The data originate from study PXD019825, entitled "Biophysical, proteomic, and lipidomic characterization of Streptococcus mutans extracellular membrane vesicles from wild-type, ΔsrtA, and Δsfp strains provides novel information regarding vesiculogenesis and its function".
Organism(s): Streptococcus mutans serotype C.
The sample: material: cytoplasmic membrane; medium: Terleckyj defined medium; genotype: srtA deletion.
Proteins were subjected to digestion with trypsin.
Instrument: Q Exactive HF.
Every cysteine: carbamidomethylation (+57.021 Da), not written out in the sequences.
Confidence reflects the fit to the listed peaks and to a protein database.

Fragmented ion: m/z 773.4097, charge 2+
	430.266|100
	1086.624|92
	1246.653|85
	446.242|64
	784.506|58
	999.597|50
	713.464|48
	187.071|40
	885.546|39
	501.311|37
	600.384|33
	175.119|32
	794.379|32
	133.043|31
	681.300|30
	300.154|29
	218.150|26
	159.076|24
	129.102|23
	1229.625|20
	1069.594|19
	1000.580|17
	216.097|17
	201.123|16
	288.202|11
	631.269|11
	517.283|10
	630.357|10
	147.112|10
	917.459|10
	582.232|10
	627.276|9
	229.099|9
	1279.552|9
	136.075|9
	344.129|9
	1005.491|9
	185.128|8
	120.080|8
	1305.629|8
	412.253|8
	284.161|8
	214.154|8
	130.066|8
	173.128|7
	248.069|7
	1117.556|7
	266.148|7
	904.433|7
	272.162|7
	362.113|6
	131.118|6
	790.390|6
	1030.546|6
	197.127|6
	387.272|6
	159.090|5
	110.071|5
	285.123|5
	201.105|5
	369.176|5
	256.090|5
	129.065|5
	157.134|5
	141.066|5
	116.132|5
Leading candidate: DAICSNTALVNVIR
Certainty: 0.99
Modified residues: only the fixed ones
Mass error: +4.4 ppm
Explained intensity: 55%
Bonds covered: 12 of 13
Taxon: Streptococcus mutans
Measured neutral mass: 1544.805 Da
Annotated peaks: 133.043 [imm. C(cam)] | 157.134 [int(AI-CO)] | 159.076 [a2] | 175.119 [y1] | 185.128 [int(AI)] | 187.071 [b2] | 216.097 [int(NT)] | 248.069 [int(CS)] | 272.162 [a3] | 288.202 [y2] | 300.154 [b3] | 362.113 [int(CSN)] | 387.272 [y3] | 501.311 [y4] | 600.384 [y5] | 713.464 [y6] | 784.506 [y7] | 885.546 [y8] | 999.597 [y9] | 1069.594 [y10-NH3] | 1086.624 [y10] | 1229.625 [y11-NH3] | 1246.653 [y11]